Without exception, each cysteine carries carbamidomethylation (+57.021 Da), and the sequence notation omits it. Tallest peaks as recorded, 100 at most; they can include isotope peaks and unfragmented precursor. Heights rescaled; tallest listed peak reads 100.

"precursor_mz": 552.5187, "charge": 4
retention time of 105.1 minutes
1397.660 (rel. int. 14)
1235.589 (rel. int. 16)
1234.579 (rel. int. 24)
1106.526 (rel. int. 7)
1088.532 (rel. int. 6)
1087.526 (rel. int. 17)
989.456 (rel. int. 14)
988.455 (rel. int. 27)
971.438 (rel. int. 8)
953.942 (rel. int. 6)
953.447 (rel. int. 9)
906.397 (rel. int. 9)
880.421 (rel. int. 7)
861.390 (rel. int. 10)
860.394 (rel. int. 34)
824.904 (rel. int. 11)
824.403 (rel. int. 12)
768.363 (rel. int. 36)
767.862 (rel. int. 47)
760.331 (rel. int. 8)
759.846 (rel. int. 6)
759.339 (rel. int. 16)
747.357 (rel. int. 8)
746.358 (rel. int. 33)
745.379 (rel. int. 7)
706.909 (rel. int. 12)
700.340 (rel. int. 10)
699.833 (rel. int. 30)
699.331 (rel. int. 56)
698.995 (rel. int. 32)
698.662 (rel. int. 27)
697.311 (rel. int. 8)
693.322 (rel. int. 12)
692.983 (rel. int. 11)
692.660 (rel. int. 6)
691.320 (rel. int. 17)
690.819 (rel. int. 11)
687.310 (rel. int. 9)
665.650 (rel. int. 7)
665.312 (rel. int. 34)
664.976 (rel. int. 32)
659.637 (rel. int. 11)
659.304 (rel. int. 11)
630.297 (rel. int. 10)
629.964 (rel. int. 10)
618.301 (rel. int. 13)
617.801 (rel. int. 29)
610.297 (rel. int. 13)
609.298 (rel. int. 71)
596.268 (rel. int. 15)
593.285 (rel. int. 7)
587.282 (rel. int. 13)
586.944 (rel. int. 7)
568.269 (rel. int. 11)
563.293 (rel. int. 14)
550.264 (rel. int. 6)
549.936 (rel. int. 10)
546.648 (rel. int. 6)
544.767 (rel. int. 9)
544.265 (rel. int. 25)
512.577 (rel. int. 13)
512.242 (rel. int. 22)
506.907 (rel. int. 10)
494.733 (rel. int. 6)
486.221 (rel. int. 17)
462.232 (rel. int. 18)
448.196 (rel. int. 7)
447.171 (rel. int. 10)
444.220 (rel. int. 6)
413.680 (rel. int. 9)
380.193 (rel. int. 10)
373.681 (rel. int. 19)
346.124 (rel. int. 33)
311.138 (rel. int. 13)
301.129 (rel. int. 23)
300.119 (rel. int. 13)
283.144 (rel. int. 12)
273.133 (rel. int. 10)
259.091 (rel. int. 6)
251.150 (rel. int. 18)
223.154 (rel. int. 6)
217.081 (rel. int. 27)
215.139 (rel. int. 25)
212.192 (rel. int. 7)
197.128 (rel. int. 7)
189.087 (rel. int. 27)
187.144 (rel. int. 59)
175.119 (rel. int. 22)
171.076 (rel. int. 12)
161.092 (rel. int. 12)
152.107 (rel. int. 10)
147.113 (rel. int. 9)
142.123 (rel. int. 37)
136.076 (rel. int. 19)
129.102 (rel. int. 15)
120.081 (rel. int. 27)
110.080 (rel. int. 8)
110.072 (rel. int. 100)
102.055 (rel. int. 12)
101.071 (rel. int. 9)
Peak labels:
175.119: y1
462.232: y4
609.298: y5
746.358: y6
373.681: y6++
860.394: y7
988.455: y8
494.733: y8++
1087.526: y9
544.265: y9++
617.801: y10++
1397.660: y11
699.331: y11++
767.862: y12++
512.242: y12+++
824.403: y13++
549.936: y13+++
953.447: y15++
664.976: y16+++
698.662: y17+++
215.139: b2
444.220: y4-H2O
971.438: y8-NH3
486.221: y8-NH3++
690.819: y11-NH3++
880.421: y14-NH3++
197.128: b2-H2O
187.144: a2
161.092: int. TS-CO
171.076: int. TS-H2O
189.087: int. TS
217.081: int. SE
223.154: int. LH-CO
251.150: int. LH
259.091: int. EE
273.133: int. HY-CO
283.144: int. YF-CO
301.129: int. HY
311.138: int. YF
346.124: int. SEE
380.193: int. ELH
447.171: int. TSEE
448.196: int. HYF
101.071: imm(Q)
102.055: imm(E)
110.072: imm(H)
120.081: imm(F)
136.076: imm(Y)
512.577: y12+++ M+1
544.767: y9++ M+1
610.297: y5 M+1
618.301: y10++ M+1
665.312: y16+++ M+1
665.650: y16+++ M+2
691.320: y11-NH3++ M+1
698.995: y17+++ M+1
699.833: y11++ M+1
700.340: y11++ M+2
747.357: y6 M+1
768.363: y12++ M+1
824.904: y13++ M+1
861.390: y7 M+1
953.942: y15++ M+1
989.456: y8 M+1
1088.532: y9 M+1
Assignment: ITSEELHYFVQNHFTS(+27.99)AR
Confidence in the match: 0.55
Alternatives: ITSEELHYFVQNHFT(+27.99)SAR 0.30
These differ only in where the modification sits.
Protein match: Cytochrome b-c1 complex subunit 2, mitochondrial (Uqcrc2, Q9DB77); Precursor neutral mass: 2206.046 Da

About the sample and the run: Taxonomy: Mus musculus. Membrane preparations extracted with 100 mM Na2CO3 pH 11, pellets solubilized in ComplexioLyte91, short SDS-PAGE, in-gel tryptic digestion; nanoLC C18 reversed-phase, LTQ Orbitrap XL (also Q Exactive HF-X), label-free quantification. The sample: genotype: wild type; material: heart; extract: integral membrane fraction (carbonate-extracted); time: adult. Peptides were produced with trypsin as the protease.